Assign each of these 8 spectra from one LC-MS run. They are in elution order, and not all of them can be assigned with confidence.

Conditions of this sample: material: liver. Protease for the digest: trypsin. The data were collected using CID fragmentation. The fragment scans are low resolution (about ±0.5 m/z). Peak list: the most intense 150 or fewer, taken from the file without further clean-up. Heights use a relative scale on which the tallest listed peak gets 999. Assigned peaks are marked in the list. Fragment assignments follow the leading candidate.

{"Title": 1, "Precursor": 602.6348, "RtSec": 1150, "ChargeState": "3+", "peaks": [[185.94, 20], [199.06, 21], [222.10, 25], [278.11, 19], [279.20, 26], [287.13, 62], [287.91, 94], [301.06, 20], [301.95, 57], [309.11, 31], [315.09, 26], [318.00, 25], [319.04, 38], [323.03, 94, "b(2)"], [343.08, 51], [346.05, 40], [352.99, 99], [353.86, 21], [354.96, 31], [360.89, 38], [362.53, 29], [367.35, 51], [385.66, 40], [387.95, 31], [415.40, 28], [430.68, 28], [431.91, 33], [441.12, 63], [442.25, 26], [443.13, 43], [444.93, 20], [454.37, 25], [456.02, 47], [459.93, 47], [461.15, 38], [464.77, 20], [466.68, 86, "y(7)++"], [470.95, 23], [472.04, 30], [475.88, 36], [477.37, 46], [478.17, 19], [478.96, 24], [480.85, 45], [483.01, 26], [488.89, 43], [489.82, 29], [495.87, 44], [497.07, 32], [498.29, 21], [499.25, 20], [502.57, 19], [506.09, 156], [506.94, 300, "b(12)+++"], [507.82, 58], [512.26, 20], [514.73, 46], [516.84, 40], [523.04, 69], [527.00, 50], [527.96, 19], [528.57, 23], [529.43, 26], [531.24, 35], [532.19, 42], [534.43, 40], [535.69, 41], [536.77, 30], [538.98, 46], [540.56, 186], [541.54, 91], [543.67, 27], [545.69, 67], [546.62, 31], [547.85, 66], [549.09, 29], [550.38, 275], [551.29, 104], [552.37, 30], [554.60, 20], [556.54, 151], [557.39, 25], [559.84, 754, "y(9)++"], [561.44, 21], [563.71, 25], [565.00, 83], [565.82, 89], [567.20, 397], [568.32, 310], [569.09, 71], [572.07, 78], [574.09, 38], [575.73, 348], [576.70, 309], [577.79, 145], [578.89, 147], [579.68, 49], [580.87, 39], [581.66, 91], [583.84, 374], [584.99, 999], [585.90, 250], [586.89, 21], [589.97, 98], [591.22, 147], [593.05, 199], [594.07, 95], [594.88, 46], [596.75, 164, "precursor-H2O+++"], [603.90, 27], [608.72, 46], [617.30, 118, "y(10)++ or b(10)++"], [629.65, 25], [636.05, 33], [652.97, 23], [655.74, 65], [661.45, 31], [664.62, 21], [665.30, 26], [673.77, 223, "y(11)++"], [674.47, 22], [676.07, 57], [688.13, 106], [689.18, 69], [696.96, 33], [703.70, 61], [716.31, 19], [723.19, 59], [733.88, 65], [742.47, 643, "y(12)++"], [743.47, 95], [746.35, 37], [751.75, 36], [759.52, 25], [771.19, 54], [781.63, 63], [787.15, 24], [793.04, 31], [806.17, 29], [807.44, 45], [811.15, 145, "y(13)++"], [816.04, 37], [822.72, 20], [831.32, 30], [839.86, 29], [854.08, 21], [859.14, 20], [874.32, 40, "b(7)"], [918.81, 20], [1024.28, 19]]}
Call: (cam)-KHHLDGETEEERIR (confidence 0.30); or KH(cam)HLDGETEEERIR (confidence 0.25); or K(cam)HHLDGETEEERIR (confidence 0.15)
Neutral mass: 1804.883 Da

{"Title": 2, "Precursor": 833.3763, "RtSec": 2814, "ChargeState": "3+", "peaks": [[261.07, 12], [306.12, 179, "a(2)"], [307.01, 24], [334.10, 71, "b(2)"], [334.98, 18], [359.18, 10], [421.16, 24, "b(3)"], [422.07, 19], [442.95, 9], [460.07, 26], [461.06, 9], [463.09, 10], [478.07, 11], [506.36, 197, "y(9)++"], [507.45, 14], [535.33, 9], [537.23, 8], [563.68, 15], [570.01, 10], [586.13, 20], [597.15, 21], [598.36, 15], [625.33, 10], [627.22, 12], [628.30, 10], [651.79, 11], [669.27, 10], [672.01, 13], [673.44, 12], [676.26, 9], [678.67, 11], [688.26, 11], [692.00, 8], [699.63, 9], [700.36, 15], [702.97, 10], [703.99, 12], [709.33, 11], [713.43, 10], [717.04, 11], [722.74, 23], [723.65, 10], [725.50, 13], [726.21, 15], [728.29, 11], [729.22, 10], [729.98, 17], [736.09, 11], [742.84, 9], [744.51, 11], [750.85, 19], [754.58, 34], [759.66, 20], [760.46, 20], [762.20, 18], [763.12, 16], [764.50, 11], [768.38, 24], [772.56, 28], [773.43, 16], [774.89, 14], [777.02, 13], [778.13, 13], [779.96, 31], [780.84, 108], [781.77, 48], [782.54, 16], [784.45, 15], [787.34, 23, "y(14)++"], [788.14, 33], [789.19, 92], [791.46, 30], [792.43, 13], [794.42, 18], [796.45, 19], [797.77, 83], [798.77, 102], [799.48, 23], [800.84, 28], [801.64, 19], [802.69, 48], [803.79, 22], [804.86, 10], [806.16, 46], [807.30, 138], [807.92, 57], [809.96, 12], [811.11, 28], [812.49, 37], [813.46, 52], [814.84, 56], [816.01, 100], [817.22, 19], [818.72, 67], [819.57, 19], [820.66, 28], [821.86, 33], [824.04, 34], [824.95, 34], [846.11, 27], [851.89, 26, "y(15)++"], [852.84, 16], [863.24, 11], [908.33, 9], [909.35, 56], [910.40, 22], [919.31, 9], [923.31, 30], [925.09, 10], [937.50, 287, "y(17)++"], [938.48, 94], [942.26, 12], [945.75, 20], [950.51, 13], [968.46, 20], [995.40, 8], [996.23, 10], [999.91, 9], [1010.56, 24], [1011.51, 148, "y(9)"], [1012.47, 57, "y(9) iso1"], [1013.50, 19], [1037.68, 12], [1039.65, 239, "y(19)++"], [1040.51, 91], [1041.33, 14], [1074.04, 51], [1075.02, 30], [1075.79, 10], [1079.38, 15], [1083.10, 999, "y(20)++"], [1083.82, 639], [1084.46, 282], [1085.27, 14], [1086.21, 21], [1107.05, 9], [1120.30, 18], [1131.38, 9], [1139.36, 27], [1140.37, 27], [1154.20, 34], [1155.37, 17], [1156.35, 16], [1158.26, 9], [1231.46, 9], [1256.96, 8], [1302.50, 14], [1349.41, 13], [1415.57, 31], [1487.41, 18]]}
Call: (cam)-YISGFGNEC(cam)ASEDPRC(cam)PGSLPK (confidence 0.70)
Neutral mass: 2497.107 Da

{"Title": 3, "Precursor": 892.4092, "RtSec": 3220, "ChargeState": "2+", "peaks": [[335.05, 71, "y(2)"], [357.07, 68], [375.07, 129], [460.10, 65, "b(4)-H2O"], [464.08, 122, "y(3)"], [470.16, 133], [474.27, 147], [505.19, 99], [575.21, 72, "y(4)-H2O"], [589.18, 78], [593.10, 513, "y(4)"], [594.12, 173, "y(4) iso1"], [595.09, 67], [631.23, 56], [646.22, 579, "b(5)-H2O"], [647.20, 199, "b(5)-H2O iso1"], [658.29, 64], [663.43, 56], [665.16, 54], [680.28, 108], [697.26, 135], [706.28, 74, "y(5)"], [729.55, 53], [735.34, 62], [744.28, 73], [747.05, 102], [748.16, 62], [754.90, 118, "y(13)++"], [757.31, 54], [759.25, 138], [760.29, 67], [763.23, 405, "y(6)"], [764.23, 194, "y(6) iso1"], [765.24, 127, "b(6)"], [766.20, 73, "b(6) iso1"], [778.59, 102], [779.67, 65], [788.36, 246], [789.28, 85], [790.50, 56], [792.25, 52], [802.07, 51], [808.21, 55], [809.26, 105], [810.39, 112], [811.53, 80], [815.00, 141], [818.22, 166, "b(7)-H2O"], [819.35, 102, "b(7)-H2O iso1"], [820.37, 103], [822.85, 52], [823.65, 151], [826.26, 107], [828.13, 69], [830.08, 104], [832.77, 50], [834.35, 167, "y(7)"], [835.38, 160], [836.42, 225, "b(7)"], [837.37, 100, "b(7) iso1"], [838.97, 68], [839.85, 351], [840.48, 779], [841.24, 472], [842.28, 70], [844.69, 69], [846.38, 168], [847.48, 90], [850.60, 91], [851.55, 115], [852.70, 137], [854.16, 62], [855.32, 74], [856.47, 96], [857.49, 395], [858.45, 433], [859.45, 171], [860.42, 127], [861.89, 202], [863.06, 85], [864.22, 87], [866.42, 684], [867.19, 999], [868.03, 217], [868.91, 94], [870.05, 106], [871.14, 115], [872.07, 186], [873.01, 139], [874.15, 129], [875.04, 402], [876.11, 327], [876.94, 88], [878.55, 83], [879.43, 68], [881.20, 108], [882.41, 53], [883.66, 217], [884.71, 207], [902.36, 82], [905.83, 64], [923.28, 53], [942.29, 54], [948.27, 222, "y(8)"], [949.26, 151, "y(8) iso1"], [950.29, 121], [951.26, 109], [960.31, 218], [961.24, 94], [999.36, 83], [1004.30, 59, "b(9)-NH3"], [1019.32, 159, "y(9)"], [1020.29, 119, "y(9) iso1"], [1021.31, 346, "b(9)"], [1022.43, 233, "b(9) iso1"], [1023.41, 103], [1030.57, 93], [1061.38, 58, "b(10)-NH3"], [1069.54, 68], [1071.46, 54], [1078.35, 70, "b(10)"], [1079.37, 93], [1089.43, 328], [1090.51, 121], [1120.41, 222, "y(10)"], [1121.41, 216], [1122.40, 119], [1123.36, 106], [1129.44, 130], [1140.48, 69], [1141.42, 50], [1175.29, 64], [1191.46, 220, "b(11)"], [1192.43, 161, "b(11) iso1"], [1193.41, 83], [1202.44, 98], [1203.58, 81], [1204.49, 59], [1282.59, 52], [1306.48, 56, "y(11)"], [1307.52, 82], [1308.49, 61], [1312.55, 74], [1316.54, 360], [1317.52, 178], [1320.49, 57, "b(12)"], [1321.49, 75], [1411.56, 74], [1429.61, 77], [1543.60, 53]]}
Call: (cam)-AFTTWTANAGIEEC(cam)R (confidence 0.70)
Neutral mass: 1782.804 Da

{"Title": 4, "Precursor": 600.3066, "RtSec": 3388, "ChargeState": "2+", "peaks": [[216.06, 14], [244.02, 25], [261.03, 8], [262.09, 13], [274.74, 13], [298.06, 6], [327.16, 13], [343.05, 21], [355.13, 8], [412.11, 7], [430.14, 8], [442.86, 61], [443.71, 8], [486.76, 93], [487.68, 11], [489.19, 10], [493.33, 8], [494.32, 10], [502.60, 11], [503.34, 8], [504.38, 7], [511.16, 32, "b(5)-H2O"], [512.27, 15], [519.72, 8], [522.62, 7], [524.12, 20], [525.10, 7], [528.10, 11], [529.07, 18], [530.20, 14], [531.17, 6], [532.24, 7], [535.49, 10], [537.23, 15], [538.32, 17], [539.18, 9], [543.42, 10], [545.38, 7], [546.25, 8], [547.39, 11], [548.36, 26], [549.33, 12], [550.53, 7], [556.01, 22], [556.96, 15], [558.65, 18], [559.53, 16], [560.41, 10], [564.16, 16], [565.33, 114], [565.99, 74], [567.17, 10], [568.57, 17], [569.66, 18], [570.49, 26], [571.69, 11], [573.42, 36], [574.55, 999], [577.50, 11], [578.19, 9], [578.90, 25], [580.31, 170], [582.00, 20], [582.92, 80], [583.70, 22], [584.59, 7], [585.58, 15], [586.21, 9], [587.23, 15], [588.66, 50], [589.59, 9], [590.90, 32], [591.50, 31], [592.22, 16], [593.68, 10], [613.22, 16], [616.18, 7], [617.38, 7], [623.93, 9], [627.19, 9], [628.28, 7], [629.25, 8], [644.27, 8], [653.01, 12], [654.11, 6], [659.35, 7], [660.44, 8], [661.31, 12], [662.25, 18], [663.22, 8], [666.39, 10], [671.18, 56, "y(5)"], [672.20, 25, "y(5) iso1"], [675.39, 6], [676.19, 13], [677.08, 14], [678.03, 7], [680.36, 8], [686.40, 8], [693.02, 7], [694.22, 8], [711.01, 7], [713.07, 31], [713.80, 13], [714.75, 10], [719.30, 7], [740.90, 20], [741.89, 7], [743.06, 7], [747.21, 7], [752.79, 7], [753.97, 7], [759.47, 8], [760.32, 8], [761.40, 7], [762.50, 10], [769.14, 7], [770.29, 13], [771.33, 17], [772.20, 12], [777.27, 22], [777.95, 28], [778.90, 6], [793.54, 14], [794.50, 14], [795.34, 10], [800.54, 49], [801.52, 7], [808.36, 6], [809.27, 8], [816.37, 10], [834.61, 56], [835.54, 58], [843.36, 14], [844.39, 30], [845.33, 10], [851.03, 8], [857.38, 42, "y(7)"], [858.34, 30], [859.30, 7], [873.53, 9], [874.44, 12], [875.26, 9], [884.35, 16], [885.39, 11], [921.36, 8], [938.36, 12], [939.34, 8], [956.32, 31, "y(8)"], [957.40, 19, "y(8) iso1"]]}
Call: (cam)-DAVSVFYVSR (confidence 0.35)
Neutral mass: 1198.599 Da

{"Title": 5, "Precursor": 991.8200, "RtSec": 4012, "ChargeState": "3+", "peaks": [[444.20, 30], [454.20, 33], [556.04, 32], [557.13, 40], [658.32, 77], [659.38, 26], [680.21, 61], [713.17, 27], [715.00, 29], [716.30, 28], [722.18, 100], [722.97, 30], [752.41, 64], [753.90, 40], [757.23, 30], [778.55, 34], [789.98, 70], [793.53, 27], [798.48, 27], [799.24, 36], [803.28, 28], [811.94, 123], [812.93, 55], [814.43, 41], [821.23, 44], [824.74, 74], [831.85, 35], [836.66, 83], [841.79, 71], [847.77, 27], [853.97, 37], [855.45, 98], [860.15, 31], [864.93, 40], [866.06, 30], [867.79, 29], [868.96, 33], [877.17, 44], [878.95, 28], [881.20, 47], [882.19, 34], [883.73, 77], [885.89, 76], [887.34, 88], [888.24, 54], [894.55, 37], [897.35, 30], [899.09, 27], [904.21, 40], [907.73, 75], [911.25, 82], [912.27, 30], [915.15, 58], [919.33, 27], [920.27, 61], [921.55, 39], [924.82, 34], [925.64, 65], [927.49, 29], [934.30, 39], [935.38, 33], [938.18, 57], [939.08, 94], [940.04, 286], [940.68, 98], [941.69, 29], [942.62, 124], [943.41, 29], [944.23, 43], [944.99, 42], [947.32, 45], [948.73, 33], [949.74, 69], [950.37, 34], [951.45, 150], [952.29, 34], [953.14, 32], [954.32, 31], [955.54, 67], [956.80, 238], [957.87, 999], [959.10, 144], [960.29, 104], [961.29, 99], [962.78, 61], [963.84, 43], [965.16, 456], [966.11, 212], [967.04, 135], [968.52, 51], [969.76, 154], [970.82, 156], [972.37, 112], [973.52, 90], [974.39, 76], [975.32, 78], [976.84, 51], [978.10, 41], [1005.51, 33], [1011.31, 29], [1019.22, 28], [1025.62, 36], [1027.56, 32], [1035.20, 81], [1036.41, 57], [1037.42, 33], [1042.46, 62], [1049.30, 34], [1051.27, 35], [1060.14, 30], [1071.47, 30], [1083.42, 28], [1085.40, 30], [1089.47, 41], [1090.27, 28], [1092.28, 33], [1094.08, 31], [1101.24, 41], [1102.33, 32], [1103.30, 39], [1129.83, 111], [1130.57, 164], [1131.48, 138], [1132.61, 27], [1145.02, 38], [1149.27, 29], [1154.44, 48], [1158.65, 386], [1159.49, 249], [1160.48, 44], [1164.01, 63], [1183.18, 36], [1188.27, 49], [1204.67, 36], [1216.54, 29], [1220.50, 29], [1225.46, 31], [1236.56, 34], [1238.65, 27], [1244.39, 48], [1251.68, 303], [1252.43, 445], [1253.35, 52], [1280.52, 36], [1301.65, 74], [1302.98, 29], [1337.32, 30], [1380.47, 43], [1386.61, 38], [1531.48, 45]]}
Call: no confident match
Neutral mass: 2972.438 Da

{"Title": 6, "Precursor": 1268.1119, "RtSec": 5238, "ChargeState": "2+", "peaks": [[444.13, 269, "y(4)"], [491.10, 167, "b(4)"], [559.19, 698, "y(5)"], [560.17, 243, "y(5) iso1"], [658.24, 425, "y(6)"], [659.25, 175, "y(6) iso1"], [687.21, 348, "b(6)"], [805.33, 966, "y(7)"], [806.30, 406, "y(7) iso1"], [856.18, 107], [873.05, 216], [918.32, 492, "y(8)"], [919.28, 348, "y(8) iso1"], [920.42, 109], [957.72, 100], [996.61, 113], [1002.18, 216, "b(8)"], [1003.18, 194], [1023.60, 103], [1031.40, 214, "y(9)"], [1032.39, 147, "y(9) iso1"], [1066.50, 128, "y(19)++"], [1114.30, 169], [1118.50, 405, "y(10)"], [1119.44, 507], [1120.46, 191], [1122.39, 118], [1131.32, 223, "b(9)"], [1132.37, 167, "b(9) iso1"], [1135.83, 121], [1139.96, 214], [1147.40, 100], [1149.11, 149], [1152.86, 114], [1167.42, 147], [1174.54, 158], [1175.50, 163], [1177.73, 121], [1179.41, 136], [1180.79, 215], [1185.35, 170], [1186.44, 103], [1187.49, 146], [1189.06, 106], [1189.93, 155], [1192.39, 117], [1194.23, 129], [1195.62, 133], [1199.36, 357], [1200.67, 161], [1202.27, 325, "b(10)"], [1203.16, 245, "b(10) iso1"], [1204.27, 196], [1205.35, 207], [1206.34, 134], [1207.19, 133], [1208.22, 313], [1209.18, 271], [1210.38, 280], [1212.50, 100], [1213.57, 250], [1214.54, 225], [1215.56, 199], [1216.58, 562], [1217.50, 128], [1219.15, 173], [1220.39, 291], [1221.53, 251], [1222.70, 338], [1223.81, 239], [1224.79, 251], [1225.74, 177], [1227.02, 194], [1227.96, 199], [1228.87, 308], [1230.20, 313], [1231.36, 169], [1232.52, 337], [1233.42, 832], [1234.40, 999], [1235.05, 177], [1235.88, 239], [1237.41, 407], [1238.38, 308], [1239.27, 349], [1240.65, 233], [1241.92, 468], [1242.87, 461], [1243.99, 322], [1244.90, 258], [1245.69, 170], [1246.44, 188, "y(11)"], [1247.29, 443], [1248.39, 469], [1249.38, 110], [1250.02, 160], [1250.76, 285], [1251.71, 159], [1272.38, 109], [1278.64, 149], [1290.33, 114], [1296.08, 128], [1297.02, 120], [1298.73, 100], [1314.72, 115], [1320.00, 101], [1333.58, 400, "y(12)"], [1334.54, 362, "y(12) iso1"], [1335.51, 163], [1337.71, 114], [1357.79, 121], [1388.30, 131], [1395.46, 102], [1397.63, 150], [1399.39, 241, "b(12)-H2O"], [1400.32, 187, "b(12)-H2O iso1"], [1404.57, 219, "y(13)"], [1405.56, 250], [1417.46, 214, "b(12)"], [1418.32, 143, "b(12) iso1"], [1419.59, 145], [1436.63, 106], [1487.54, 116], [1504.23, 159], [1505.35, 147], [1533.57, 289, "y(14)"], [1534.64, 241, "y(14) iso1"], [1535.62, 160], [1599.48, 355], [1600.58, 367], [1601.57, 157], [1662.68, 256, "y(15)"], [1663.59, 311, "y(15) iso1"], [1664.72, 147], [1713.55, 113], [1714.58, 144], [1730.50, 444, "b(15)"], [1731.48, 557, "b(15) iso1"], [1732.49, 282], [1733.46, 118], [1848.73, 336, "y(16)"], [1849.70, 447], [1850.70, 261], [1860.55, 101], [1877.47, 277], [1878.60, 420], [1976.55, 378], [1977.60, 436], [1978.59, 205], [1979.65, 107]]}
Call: (cam)-C(cam)GESPVWEEASQSLLFVDIPSK (confidence 0.60); or C(cam)GE(cam)SPVWEEASQSLLFVDIPSK (confidence 0.05)
Neutral mass: 2534.209 Da

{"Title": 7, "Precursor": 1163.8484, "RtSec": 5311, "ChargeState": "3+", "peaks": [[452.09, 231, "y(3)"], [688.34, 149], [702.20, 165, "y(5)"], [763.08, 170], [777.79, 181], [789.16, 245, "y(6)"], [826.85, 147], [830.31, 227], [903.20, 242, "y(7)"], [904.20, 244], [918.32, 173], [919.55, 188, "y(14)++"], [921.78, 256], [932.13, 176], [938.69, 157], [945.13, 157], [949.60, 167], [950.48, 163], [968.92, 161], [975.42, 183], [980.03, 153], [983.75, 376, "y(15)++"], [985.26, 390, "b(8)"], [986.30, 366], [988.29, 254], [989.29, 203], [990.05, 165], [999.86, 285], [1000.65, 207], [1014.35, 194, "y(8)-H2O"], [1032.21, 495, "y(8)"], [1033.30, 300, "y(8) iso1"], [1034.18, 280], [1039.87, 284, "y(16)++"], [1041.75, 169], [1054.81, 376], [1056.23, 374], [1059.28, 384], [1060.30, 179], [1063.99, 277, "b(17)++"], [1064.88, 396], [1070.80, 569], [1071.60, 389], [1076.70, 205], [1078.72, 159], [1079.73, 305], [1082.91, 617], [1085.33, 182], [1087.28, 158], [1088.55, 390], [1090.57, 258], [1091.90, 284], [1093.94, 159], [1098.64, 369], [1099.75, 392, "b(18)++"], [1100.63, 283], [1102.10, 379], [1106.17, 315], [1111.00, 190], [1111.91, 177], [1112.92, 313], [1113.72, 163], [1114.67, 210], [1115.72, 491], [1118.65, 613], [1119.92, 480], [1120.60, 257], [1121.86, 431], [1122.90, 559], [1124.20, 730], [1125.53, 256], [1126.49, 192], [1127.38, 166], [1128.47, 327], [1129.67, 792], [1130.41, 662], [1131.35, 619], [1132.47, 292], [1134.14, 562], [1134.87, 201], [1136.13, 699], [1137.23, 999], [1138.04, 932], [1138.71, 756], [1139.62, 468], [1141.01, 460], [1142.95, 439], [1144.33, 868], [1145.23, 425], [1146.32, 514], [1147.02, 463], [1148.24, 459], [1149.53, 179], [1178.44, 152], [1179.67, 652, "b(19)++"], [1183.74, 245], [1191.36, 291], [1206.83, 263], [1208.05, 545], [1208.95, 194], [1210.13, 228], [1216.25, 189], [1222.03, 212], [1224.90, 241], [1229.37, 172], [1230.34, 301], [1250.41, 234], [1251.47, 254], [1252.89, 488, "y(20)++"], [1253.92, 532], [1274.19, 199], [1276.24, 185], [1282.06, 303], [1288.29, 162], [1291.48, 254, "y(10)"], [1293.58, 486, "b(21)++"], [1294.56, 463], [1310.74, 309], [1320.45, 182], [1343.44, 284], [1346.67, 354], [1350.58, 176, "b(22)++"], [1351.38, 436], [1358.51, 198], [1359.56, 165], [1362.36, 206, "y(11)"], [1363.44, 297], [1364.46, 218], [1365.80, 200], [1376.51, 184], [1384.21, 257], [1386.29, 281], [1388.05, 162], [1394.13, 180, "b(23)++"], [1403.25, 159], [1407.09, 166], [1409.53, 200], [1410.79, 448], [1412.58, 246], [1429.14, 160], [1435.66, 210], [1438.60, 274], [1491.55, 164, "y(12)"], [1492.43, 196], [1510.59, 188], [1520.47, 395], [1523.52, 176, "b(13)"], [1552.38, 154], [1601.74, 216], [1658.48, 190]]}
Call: TIHNQEFDPTNLLQC(cam)WEAC(cam)VENSSYYNR via the M+1 peak (confidence 0.90)
Calculated monoisotopic mass: 3487.5198 Da | Neutral mass: 3488.523 Da (M+1 peak)

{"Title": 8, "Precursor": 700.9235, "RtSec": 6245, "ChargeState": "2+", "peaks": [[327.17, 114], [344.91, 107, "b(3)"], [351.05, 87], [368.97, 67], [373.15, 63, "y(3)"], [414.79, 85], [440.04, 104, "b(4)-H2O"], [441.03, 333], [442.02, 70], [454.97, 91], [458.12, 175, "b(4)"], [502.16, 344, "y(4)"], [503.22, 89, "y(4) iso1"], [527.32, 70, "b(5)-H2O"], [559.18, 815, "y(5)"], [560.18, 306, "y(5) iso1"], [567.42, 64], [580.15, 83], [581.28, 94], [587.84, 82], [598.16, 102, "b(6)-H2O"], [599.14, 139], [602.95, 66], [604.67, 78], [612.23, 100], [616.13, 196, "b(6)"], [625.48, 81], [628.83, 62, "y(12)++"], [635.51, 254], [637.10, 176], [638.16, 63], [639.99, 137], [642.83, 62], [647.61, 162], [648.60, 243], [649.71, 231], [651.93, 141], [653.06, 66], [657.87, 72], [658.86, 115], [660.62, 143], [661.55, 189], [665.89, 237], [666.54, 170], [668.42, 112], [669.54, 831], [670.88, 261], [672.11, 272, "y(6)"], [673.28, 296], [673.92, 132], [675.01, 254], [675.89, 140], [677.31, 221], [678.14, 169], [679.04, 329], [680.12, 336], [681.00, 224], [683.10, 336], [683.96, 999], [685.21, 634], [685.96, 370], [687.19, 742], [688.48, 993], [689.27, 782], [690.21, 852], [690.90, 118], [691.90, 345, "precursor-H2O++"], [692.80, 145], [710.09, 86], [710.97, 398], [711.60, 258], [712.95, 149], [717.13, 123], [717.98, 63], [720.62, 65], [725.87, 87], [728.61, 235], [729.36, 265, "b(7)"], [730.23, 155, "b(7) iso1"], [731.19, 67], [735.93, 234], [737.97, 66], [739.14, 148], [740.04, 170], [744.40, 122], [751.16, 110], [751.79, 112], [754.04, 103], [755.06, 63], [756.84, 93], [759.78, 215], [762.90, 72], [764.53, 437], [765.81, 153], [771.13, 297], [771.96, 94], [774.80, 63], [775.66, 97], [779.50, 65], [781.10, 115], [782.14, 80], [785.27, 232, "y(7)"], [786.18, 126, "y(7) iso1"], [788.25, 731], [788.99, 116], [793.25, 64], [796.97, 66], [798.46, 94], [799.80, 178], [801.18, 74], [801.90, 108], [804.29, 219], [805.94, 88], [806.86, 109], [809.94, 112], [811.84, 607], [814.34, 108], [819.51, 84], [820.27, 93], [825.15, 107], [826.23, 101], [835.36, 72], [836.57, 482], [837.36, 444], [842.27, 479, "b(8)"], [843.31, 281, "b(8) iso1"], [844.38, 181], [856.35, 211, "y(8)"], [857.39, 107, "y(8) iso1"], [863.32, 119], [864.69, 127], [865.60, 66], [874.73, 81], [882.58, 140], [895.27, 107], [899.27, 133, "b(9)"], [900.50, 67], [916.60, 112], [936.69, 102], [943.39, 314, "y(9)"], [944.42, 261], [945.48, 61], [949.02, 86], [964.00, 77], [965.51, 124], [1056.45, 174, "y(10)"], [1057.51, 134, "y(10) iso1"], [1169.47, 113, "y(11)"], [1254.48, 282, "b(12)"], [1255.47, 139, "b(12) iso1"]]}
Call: (cam)-SSLLSALLGELLK (confidence 0.30)
Neutral mass: 1399.832 Da